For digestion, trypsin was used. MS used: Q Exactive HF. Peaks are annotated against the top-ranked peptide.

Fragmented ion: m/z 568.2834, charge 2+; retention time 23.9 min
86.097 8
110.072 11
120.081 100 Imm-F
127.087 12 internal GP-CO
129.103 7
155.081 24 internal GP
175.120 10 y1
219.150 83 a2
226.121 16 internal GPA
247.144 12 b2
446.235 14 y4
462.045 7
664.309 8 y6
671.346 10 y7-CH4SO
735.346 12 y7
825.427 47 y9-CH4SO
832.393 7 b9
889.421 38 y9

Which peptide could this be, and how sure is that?
FVGPAAM[Oxidation]AAER, probability 0.99

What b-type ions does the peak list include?
b2 and b9.